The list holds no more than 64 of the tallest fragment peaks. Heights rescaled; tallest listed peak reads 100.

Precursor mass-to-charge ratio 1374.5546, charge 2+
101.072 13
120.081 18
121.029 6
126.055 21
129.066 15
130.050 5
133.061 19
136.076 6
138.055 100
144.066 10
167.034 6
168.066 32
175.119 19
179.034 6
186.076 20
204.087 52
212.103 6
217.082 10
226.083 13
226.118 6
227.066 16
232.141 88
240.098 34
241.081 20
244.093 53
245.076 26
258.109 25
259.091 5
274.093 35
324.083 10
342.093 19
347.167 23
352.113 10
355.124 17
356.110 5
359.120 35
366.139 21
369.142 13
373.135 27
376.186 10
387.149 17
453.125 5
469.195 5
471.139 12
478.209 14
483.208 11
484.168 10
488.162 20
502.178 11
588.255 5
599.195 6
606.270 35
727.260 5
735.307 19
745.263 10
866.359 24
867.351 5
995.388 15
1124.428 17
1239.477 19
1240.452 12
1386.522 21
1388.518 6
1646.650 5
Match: DQDEQEELDFLFDEEMEQMDGR - 99%
Formula: C113H166N28O48S2; Precursor error: +3.5 ppm; Explained intensity: 62%; From protein: La-related protein 1 (LARP1, Q6PKG0); Protein positions: 598-619; Organism: Homo sapiens; Measured neutral mass: 2747.095 Da
Marked peaks:
m/z 175.12: y1
m/z 232.14: y2
m/z 347.17: y3
m/z 478.21: y4
m/z 606.27: y5
m/z 735.31: y6
m/z 866.36: y7
m/z 995.39: y8
m/z 1124.43: y9
m/z 1239.48: y10
m/z 1386.52: y11
m/z 244.09: b2
m/z 359.12: b3
m/z 488.16: b4
m/z 745.26: b6
m/z 588.26: y5-H2O
m/z 226.08: b2-H2O
m/z 227.07: b2-NH3
m/z 342.09: b3-NH3
m/z 471.14: b4-NH3
m/z 599.20: b5-NH3
m/z 727.26: b6-H2O
m/z 217.08: internal DE-CO
m/z 240.10: internal EQ-H2O
m/z 241.08: internal EE-H2O
m/z 245.08: internal DE
m/z 258.11: internal EQ
m/z 259.09: internal EE
m/z 355.12: internal QDE-H2O
m/z 369.14: internal EQE-H2O
m/z 373.14: internal QDE
m/z 376.19: internal LDF
m/z 387.15: internal EQE
m/z 502.18: internal DEQE
m/z 101.07: Imm-Q
m/z 120.08: Imm-F

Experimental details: The sample was sourced from Homo sapiens. Experimental condition: strain: HUVEC (primary human umbilical vein endothelial cells); material: endothelial cells; extract: cytoplasmic protein fraction; treatment: untreated control; method: Q Exactive, data-dependent acquisition, label-free. Proteins were proteolysed with trypsin. Spectra were acquired by HCD fragmentation.